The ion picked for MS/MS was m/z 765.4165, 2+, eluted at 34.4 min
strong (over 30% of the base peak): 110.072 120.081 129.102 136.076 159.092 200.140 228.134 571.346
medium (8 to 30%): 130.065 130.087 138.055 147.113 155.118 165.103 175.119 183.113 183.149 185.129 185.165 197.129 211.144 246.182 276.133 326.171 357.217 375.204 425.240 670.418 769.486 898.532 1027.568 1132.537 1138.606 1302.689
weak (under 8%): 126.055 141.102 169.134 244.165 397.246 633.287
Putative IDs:
- NIFQEEVVPVEVK (0.99)
Calculated mass: 1528.8137 Da
Share of listed intensity explained: 67%
Bond coverage: 9 of 12
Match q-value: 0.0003
Source protein: acetyl-CoA C-acetyltransferase (M513_10116, A0A085LVG8)
Location: 214-226
Species: Trichuris suis
Observed mass: 1528.818 Da
Assignments: {"y1 +K": 147.113, "y2 +V": 246.182, "y5 +PVE": 571.346, "y6 +V": 670.418, "y7 +V": 769.486, "y8 +E": 898.532, "y9 +E": 1027.568, "y11 +FQ": 1302.689, "b2 +NI": 228.134, "b3 +F": 375.204, "y1-H2O": 129.102, "y1-NH3": 130.087, "y3-H2O": 357.217, "y10-NH3": 1138.606, "a2": 200.140, "int VP-CO": 169.134, "int VP": 197.129, "int FQ": 276.133, "int PVE": 326.171, "int EVVP": 425.240, "immonium F": 120.081}

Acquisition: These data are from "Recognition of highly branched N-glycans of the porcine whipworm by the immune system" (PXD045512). Material from Trichuris suis was analysed. Digestion of the proteins employed trypsin. Tandem mass spectra were obtained on Q Exactive.